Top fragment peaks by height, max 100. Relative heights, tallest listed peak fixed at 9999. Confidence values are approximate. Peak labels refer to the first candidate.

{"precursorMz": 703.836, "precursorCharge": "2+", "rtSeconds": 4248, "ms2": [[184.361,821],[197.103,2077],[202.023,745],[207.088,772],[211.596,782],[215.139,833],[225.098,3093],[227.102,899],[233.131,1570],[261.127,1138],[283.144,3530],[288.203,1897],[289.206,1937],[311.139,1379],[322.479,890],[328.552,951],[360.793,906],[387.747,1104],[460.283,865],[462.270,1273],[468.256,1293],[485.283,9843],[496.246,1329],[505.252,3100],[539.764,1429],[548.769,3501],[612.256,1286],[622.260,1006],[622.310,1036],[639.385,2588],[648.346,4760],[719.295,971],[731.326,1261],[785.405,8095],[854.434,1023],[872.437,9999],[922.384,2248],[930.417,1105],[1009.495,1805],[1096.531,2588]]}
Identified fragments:
SH-CO internal: 197.10
SH-H2O internal: 207.09
SH internal: 225.10
a2: 283.14
b2: 311.14
y5-NH3: 468.26
y5: 485.28
y9-H2O^2: 496.25
y9^2: 505.25
y10-H2O^2: 539.76
y10^2: 548.77
b5: 622.26
y6: 648.35
y7: 785.41
y8-H2O: 854.43
y8: 872.44
b7: 922.38
y9: 1009.50
y10: 1096.53
Sequence: YFSHSHYPGGVR
Chance of being right: 99%
Mods: none
Calculated mass: 1405.6527 Da
Bonds covered: 6 of 11
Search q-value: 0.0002
Protein: Large ribosomal subunit protein uL13 (rplM, Q8KBK4)
Protein positions: 80-91
Neutral mass: 1405.657 Da
Specificity: one end was not made by the enzyme
Order not fixed by the main ion series: Y1-F2, P8-R12

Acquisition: The sample derives from Chlorobaculum tepidum TLS. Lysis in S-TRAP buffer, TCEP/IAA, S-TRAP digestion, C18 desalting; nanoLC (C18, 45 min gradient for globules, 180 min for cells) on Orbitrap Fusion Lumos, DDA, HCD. Conditions of this sample: material: whole cell lysate; time: 20 hours post incubation. Cleavage enzyme: trypsin. Fragmentation by HCD.